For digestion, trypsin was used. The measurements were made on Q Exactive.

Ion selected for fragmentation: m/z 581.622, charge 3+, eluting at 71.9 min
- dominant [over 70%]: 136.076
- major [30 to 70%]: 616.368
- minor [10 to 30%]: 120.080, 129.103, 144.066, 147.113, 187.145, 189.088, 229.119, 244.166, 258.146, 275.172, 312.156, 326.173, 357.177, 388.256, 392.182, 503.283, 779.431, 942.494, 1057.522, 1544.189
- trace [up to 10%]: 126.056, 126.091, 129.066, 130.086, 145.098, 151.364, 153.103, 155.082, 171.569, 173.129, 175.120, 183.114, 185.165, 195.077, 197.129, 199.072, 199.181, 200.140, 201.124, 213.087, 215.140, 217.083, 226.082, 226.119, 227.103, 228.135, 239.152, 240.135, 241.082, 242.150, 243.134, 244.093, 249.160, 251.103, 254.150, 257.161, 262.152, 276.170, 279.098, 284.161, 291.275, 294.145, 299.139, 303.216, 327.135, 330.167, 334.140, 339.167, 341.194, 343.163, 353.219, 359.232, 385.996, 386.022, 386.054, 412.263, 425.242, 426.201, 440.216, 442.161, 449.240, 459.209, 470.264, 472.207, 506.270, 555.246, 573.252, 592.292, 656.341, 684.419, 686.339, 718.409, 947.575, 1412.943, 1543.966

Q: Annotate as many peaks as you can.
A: 129.103 -> y1-H2O, 130.086 -> y1-NH3, 136.076 -> Imm-Y, 147.113 -> y1, 187.145 -> internal TL-CO, 189.088 -> a2, 197.129 -> internal TL-H2O, 199.072 -> b2-H2O, 200.140 -> internal NI-CO, 201.124 -> internal ID-CO, 215.140 -> internal TL, 217.083 -> b2, 226.082 -> internal EN-H2O, 228.135 -> internal NI, 229.119 -> internal ID, 242.150 -> internal LQ, 243.134 -> internal LE, 244.093 -> internal EN, 251.103 -> internal DY-CO, 257.161 -> y2-H2O, 258.146 -> y2-NH3, 275.172 -> y2, 279.098 -> internal DY, 299.139 -> internal YY-CO, 312.156 -> b3-H2O, 327.135 -> internal YY, 330.167 -> b3, 339.167 -> internal LEN-H2O, 343.163 -> internal NID, 357.177 -> internal LEN, 388.256 -> y3, 392.182 -> internal IDY, 440.216 -> internal YYL, 442.161 -> internal DYY, 459.209 -> b4, 470.264 -> internal LENI, 472.207 -> internal ENID, 503.283 -> y4, 555.246 -> b5-H2O, 573.252 -> b5, 616.368 -> y5, 686.339 -> b6, 779.431 -> y6, 942.494 -> y7, 1057.522 -> y8

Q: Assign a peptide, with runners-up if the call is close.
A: DTLENIDYYLDLQK
Estimated confidence: near certain, 99%

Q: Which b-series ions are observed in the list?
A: b2, b3, b4, b5 and b6.

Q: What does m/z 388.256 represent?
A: m/z 388.256 is y3: the last 3 residues (LQK), charge 1+.